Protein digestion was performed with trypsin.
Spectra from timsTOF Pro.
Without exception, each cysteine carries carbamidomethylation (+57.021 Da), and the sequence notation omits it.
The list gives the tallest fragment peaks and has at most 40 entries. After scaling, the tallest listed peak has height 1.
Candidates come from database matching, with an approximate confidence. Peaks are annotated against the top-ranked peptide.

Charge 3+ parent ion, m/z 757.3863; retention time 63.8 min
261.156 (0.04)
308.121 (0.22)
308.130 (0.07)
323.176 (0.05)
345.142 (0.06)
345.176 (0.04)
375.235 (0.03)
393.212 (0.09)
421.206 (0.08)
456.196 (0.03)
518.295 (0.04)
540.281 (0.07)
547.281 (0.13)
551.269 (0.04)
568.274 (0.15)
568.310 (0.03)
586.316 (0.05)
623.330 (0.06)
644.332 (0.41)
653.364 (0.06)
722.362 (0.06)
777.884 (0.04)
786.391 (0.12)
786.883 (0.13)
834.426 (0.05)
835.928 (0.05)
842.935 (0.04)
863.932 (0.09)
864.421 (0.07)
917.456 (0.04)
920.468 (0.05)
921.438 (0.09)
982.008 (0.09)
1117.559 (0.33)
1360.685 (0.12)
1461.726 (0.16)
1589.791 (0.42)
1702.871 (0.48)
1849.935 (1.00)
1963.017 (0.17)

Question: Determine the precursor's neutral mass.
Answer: 2269.137 Da, obtained as 3 × (m/z − 1.00728).

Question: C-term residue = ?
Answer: Arginine, R.

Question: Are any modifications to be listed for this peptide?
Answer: None to report.

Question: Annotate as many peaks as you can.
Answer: 375.235: y3 | 547.281: y5 | 644.332: y6 | 921.438: y8 | 1117.559: y10 | 623.330: y11 2+ | 1360.685: y12 | 1461.726: y13 | 1589.791: y14 | 1702.871: y15 | 1849.935: y16 | 1963.017: y17 | 982.008: y17 2+ | 308.121: b3 | 421.206: b4 | 568.274: b5 | 722.362: y13-H2O 2+ | 786.391: y14-H2O 2+ | 786.883: y14-NH3 2+ | 842.935: y15-H2O 2+ | 393.212: a4 | 540.281: a5 | 345.142: int(QTD) | 345.176: int(TDK)

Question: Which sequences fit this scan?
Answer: SGYIFIQTDKPVYNPGDTVR
Certainty: secure

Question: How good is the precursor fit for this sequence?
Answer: Calculation gives m/z 757.3866, hence an error of -0.4 ppm.

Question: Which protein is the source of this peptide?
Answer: Complement C3-like isoform X1 (LOC113039944, A0A6P6J1J6, Carassius auratus), residues 147 to 166; the same sequence is also encoded elsewhere (other genes: 3).

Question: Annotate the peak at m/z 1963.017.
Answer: Peak at m/z 1963.017, assigned y17: the last 17 residues (IFIQTDKPVYNPGDTVR), charge 1+.